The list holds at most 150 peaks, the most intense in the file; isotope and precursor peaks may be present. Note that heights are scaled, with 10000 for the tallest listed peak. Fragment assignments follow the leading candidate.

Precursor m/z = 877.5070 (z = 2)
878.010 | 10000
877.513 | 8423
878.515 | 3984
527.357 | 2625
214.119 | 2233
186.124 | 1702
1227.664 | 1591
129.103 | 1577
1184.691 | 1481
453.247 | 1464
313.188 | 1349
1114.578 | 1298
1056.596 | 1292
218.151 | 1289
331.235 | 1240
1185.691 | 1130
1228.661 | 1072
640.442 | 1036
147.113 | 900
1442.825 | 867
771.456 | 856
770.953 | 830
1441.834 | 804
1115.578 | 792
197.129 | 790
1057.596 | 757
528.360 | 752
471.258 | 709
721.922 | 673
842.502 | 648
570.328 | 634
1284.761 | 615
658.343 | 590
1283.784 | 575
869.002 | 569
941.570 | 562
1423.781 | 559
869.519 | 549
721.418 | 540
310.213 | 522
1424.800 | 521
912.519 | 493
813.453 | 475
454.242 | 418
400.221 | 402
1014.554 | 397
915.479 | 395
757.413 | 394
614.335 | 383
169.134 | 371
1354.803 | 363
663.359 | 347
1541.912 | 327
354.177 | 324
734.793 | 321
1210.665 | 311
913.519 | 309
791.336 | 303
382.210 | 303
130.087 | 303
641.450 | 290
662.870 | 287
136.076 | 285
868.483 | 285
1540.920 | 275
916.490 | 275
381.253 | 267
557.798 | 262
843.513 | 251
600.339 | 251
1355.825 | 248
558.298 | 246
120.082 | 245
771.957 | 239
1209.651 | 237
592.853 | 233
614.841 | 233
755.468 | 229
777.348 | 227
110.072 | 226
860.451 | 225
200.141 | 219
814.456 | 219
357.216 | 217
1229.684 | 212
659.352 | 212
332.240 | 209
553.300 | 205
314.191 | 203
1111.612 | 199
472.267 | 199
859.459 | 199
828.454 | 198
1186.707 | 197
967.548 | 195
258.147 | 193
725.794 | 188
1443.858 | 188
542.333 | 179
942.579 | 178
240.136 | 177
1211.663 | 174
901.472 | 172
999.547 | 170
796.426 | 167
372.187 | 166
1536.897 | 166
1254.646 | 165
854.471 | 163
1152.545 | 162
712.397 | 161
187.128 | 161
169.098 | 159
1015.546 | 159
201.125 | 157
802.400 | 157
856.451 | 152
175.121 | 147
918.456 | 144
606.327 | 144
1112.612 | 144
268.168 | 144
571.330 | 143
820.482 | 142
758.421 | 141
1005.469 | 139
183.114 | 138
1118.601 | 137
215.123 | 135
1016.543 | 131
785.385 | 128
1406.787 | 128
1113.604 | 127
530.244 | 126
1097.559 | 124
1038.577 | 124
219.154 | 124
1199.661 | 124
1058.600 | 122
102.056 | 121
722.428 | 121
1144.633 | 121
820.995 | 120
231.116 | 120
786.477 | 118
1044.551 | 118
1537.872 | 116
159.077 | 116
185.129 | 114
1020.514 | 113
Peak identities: 878.010 (p++ 13C); 877.513 (p++); 878.515 (p++ 13C2); 527.357 (y5+); 214.119 (b2+); 186.124 (a2+); 1227.664 (b12+); 129.103 (y1-H2O+); 1184.691 (y11+); 453.247 (b5-H2O+); 313.188 (b3+); 1114.578 (b11+); 1056.596 (y10+); 218.151 (y2+); 331.235 (y3+); 1185.691 (y11+ 13C); 1228.661 (b12+ 13C); 640.442 (y6+); 147.113 (y1+); 1442.825 (y14+ 13C); 771.456 (y15++ 13C); 770.953 (y15++); 1441.834 (y14+); 1115.578 (b11+ 13C); 197.129 (PV internal); 1057.596 (y10+ 13C); 528.360 (y5+ 13C); 471.258 (b5+); 721.922 (y14++ 13C); 842.502 (y8+); 570.328 (b6+); 869.002 (p-NH3++); 941.570 (y9+); 1423.781 (b14+); 721.418 (y14++); 310.213 (IPV internal); 912.519 (b9+); 813.453 (b8+); 400.221 (b4+); 614.335 (b12++); 169.134 (PV-CO internal); 1354.803 (y13+); 1210.665 (b12-H2O+ 13C); 913.519 (b9+ 13C); 382.210 (b4-H2O+); 130.087 (y1-NH3+); 641.450 (y6+ 13C); 381.253 (PVIA internal); 557.798 (b11++); 558.298 (b11++ 13C); 771.957 (y15++ 13C2); 1209.651 (b12-H2O+); 592.853 (y11++); 614.841 (b12++ 13C); 755.468 (y7+); 200.141 (y2-H2O+); 814.456 (b8+ 13C); 357.216 (VVSA internal); 332.240 (y3+ 13C); 553.300 (b6-NH3+); 314.191 (b3+ 13C); 258.147 (VSA internal); 542.333 (a6+); 942.579 (y9+ 13C); 240.136 (VSA-H2O internal); 1211.663 (b12-H2O+ 13C2); 999.547 (b10+); 796.426 (b8-NH3+); 712.397 (b14++); 187.128 (a2+ 13C); 201.125 (y2-NH3+); 571.330 (b6+ 13C); 820.482 (y16++); 215.123 (b2+ 13C); 1097.559 (b11-NH3+); 219.154 (y2+ 13C); 1199.661 (a12+); 1058.600 (y10+ 13C2); 722.428 (y14++ 13C2); 159.077 (SA internal); 185.129 (IA internal)
Candidates, best first:
1. NVVSAVKDVSDIPVIAK, probability 0.99
Intensity explained: 81%
Cleavages seen: 15 of 16
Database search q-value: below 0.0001
Precursor neutral mass: 1752.999 Da
Order taken from the database: P13-V14

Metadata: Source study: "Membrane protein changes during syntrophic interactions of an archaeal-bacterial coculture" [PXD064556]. The study's record names Nitratidesulfovibrio vulgaris str. Hildenborough and Methanococcus maripaludis S2. Experimental condition: treatment: monoculture; material: whole cells; medium: CCMA medium, anaerobic, 37 °C; time: stationary phase. Protease: trypsin. Acquired on Orbitrap Exploris 480 with HCD.